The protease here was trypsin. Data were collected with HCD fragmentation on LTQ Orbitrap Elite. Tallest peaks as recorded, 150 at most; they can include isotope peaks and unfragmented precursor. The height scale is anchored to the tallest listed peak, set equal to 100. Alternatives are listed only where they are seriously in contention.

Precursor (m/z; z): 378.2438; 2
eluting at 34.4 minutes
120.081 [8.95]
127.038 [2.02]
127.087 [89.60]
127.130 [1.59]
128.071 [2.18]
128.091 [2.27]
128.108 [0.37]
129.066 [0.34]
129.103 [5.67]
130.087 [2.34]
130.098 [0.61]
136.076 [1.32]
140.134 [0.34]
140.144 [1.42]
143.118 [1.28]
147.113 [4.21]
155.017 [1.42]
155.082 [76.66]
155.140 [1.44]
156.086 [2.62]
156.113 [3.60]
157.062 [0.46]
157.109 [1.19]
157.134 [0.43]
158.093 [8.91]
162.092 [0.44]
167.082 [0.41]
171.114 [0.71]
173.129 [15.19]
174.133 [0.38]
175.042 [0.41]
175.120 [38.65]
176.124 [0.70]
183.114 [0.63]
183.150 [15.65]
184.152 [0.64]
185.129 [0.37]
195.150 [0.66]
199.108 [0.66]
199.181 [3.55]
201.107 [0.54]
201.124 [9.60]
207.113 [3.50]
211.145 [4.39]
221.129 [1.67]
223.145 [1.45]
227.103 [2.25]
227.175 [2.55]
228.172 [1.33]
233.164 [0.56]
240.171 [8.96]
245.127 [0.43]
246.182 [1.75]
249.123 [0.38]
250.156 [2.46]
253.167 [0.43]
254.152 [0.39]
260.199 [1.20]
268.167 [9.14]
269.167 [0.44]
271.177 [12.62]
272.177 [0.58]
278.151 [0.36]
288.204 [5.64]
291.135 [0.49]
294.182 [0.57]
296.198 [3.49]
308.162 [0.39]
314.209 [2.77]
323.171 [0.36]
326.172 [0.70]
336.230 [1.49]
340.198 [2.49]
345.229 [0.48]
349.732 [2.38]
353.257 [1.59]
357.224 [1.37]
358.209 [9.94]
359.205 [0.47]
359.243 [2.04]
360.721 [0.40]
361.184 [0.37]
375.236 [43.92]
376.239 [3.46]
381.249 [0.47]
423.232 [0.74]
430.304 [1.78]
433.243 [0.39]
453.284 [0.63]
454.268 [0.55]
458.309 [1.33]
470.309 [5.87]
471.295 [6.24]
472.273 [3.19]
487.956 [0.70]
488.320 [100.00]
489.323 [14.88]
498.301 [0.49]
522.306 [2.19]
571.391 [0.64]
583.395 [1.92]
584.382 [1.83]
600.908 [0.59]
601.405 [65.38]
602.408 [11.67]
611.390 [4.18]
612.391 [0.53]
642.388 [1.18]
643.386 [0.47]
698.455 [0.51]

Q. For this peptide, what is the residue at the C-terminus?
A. Arginine (R)

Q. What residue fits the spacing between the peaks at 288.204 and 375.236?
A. The gap is 87.032, which matches serine (S), residue mass 87.032.

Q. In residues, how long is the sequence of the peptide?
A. 7 residues long.

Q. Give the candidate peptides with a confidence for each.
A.
#1 GPILSIR (99%)

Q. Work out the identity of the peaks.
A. 488.320 -> y4, 127.087 -> a2, 155.082 -> b2, 601.405 -> y5, 375.236 -> y3, 175.120 -> y1, 183.150 -> int. PI-CO, 173.129 -> int. LS-CO, 489.323 -> y4 isotope, 271.177 -> y2-NH3, 602.408 -> y5 isotope, 358.209 -> y3-NH3, 201.124 -> int. LS, 268.167 -> b3, 240.171 -> a3, 158.093 -> y1-NH3, 471.295 -> y4-NH3, 470.309 -> y4-H2O, 288.204 -> y2, 211.145 -> int. PI, 199.181 -> int. IL-CO, 296.198 -> int. ILS-H2O, 376.239 -> y3 isotope, 314.209 -> int. ILS, 156.086 -> b2 isotope, 227.175 -> int. IL, 250.156 -> b3-H2O, 349.732 -> y6++, 128.091 -> a2 isotope, 583.395 -> y5-H2O, 584.382 -> y5-NH3, 353.257 -> a4, 357.224 -> y3-H2O, 157.109 -> y1-H2O, 176.124 -> y1 isotope, 184.152 -> int. PI-CO isotope, 183.114 -> int. LS-H2O, 272.177 -> y2-NH3 isotope, 698.455 -> y6, 381.249 -> b4, 269.167 -> b3 isotope, 174.133 -> int. LS-CO isotope